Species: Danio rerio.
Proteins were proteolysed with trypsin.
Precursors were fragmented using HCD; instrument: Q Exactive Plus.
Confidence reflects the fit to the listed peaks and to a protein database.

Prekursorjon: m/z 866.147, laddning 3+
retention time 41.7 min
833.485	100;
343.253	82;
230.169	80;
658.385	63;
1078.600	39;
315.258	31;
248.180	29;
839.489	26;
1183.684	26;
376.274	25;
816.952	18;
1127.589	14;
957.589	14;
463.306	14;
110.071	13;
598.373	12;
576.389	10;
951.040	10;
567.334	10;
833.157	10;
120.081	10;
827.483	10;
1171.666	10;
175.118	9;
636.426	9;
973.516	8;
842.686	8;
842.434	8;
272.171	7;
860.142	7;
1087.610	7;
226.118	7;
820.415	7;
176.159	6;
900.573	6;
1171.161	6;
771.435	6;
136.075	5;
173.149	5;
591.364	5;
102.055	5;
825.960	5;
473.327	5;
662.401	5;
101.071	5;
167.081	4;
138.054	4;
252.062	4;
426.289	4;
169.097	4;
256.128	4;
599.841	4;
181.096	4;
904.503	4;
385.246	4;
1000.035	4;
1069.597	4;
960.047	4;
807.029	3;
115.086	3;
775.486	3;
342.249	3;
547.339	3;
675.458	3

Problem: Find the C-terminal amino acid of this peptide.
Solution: K, lysine.

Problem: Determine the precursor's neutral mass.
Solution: Neutral mass = 3 × (m/z − 1.00728) = 2595.419 Da.

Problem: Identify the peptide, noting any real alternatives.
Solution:
1. (tmt)-LPGTPGPAGRLS(ph)PEGPQVLSK(tmt) (secure)

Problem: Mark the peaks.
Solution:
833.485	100 prec-H3PO4^3;
343.253	82 b1;
230.169	80 whole tag;
658.385	63 b12-H3PO4^2;
1078.600	39 y20-H3PO4^2;
315.258	31 a1;
248.180	29 none;
839.489	26 none;
1183.684	26 y9;
376.274	25 y1;
816.952	18 none;
1127.589	14 y20^2;
957.589	14 y7;
463.306	14 y2;
110.071	13 none;
598.373	12 b4;
576.389	10 y3;
951.040	10 y17-H3PO4^2;
567.334	10 b10^2;
833.157	10 none;
120.081	10 none;
827.483	10 none;
1171.666	10 none;
175.118	9 none;
636.426	9 none;
973.516	8 none;
842.686	8 none;
842.434	8 none;
272.171	7 none;
860.142	7 prec-H2O^3;
1087.610	7 none;
226.118	7 int(PQ);
820.415	7 b14^2;
176.159	6 none;
900.573	6 y6;
1171.161	6 none;
771.435	6 b14-H3PO4^2;
136.075	5 none;
173.149	5 none;
591.364	5 none;
102.055	5 E immonium;
825.960	5 none;
473.327	5 none;
662.401	5 none;
101.071	5 Q immonium;
167.081	4 none;
138.054	4 none;
252.062	4 none;
426.289	4 none;
169.097	4 int(PA);
256.128	4 int(PGT);
599.841	4 none;
181.096	4 none;
904.503	4 none;
385.246	4 none;
1000.035	4 y17^2;
1069.597	4 y8-NH3;
960.047	4 none;
807.029	3 none;
115.086	3 none;
775.486	3 none;
342.249	3 none;
547.339	3 none;
675.458	3 y4

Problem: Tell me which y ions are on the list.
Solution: y1, y2, y3, y4, y6, y7, y9, y17 and y20.